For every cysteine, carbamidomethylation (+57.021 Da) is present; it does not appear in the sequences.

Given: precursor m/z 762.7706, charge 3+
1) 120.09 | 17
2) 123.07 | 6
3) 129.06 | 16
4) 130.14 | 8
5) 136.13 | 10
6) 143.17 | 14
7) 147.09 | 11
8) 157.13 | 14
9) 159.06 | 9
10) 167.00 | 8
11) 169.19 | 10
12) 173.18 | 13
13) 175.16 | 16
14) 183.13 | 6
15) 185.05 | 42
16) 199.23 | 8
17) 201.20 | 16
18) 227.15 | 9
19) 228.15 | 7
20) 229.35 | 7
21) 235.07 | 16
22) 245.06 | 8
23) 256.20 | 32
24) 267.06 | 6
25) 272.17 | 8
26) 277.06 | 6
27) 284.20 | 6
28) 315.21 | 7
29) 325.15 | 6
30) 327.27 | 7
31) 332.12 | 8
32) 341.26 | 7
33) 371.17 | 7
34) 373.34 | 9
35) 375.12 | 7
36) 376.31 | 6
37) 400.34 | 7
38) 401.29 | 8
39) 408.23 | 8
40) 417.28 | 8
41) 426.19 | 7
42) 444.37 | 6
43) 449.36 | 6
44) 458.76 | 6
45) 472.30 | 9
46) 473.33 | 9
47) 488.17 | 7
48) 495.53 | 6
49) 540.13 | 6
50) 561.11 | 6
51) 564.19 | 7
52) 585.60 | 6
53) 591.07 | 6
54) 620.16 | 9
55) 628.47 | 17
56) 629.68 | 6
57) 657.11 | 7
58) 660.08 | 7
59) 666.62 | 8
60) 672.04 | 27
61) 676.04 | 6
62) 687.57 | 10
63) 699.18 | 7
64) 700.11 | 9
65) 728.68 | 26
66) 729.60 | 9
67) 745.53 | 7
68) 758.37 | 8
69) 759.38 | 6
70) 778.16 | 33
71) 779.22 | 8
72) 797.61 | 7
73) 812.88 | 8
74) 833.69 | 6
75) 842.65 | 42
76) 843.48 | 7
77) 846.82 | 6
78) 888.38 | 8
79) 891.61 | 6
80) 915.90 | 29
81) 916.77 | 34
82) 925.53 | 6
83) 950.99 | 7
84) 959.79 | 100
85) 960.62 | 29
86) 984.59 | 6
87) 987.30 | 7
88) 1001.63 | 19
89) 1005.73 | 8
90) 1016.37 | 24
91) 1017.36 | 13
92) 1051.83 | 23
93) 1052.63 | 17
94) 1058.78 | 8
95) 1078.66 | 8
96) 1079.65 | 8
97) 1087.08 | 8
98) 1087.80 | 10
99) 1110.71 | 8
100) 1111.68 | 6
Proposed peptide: IAALSFEVLSQPVLRPYNLR
Chance of being right: 0.99
Chemical formula: C106H172N28O28 | Monoisotopic mass: 2285.2896 Da | Share of listed intensity explained: 41% | Protein: dCTP deaminase (dcd, P57209) | Position in protein: 155-174 | Neutral mass: 2285.290 Da
Annotation: y16++ = 959.79; b2 = 185.05; y14++ = 842.65; y13++ = 778.16; b3 = 256.20; y15++ = 915.90; y11++ = 672.04; y12++ = 728.68; y17++ = 1016.37; y18++ = 1051.83; y10++ = 628.47; Imm-F = 120.09; y1 = 175.16; a2 or y1-H2O = 157.13; Imm-Y = 136.13; b12-H2O++ or y10-NH3++ = 620.16; y19++ = 1087.08; b15++ = 812.88; y9-NH3 = 1110.71; y9-NH3 13C = 1111.68

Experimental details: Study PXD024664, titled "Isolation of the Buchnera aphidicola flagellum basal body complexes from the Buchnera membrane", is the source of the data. The sample comes from Buchnera aphidicola str. APS (Acyrthosiphon pisum). The sample: strain: APS (symbiont of Acyrthosiphon pisum); material: Buchnera cells isolated from pea aphids; host: Acyrthosiphon pisum line LSR1, 4th instar. The peptides result from digestion with trypsin. Instrument for these spectra: Orbitrap Fusion. Expect fragment mass errors of up to 0.5 m/z.